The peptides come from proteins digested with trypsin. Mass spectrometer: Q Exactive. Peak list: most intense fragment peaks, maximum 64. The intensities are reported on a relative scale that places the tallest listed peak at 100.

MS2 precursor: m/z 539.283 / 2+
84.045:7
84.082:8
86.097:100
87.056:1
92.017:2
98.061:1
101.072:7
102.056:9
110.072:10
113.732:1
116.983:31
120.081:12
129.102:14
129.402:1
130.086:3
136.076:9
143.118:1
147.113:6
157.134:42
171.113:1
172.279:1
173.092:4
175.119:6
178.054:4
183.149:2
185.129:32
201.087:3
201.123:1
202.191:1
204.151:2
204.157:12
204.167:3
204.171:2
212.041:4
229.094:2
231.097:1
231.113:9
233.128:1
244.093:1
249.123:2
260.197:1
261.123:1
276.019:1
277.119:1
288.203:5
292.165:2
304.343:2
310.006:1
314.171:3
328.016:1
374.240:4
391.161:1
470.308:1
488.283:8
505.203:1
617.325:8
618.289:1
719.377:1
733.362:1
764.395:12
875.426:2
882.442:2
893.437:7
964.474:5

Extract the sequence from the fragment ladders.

Precursor neutral mass is 1076.551 Da (m/z 539.283, charge state 2+).

y series (read from the C-terminus; start 19.018, water plus a proton):
y1 147.113: +128.095 = K
y2 260.197: +113.084 = L/I
y3 374.240: +114.043 = N
y4 488.283: +114.043 = N
y5 617.325: +129.042 = E
y6 764.395: +147.070 = F
y7 893.437: +129.042 = E
y8 964.474: +71.037 = A
Final y -> MH+: 113.08 = L/I

b ladder, starting at 1.007 for a proton, read from the N-terminus:
b2 185.129: +184.122 = a gap, perhaps A + L/I
b3 314.171: +129.042 = E

It matches LAEFENNLK, which is 1076.550 Da by calculation. These steps cannot tell L from I.

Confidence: 0.99
Fragment annotation:
  84.045 E-H2O immonium
  84.082 K-NH3 immonium
  86.097 L/I immonium
  87.056 N immonium
  102.056 E immonium
  120.081 F immonium
  129.102 y1-H2O+
  130.086 y1-NH3+
  147.113 y1+
  157.134 a2+
  173.092 internal AE-CO
  185.129 b2+
  201.087 internal AE
  229.094 internal NN
  244.093 internal EN
  249.123 internal EF-CO
  260.197 y2+
  277.119 internal EF
  314.171 b3+
  374.240 y3+
  391.161 internal FEN
  488.283 y4+
  505.203 internal FENN
  617.325 y5+
  764.395 y6+
  875.426 y7-H2O+
  893.437 y7+
  964.474 y8+